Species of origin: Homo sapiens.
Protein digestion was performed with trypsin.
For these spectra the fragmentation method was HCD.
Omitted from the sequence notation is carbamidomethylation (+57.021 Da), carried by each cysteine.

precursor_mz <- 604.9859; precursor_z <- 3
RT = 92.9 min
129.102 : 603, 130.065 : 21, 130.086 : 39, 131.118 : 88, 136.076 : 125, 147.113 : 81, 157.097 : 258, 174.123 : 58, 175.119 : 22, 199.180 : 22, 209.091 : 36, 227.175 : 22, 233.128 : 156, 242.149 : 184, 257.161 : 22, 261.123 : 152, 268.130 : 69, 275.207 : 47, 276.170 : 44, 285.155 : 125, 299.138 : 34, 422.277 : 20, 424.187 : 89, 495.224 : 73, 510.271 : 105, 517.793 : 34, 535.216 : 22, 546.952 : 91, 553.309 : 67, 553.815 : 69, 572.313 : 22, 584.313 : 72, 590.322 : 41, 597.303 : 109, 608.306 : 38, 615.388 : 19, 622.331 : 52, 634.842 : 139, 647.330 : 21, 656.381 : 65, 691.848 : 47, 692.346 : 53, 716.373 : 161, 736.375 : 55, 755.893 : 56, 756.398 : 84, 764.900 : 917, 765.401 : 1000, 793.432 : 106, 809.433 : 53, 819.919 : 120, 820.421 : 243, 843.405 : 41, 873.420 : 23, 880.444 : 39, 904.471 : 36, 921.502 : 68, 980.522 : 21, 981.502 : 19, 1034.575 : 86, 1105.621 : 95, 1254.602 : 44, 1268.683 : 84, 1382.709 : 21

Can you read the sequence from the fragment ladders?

For precursor m/z 604.9859 and charge 3+: neutral mass 1811.936 Da.

For the y series, read from the C-terminus and start from water plus a proton (19.018):
y1 147.113: +128.095 = K
y2 275.207: +128.094 = K
y3 422.277: +147.070 = F
y5 656.381: +234.104 = a gap (could be A + Y, or F + S, or H + P, in either order)
y6 793.432: +137.051 = H
y7 921.502: +128.070 = Q
y8 1034.575: +113.073 = L/I
y9 1105.621: +71.046 = A
y10 1268.683: +163.062 = Y
MH+ - last y ion: 544.26 = a stretch that the mass alone does not identify

b-ion ladder, read starting at the N-terminus, from a single proton (1.007):
b? 157.097: +156.090 = a gap (could be R, or G + V, in either order)
b? 285.155: +128.058 = Q

Joining the ladders at b 285.155 and y 1268.683: 260.11 = a gap (could be L/I + M(+15.99), or P + Y, in either order)

That gives (156.090 Da)Q(260.11 Da)YALQH(234.104 Da)FKK; these steps do not settle the rest. Each L may be isoleucine.

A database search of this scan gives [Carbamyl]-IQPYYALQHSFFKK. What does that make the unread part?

[Carbamyl]-I weighs 156.090, for the gap of 156.090.
PY weighs 260.116, for the gap of 260.11.
SF weighs 234.100, for the gap of 234.104.
Total: 1811.936 Da calculated, 1811.936 Da from the precursor.

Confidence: very strong
Explained peaks:
129.10 → a1
130.09 → y1-NH3
136.08 → imm. Y
147.11 → y1
157.10 → b1
233.13 → internal PY-CO
242.15 → internal LQ
257.16 → a2
261.12 → internal PY
268.13 → b2-NH3
275.21 → y2
276.17 → internal FK
285.16 → b2
422.28 → y3
424.19 → internal PYY
495.22 → internal PYYA
510.27 → y12 3+
517.79 → y8 2+
553.31 → y9 2+
553.82 → y9 2+ 13C
608.31 → internal PYYAL
634.84 → y10 2+
656.38 → y5
716.37 → y11 2+
755.89 → y12-H2O 2+
756.40 → y12-H2O 2+ 13C
764.90 → y12 2+
765.40 → y12 2+ 13C
793.43 → y6
819.92 → y13-H2O 2+
820.42 → y13-NH3 2+
904.47 → y7-NH3
921.50 → y7
1034.58 → y8
1105.62 → y9
1268.68 → y10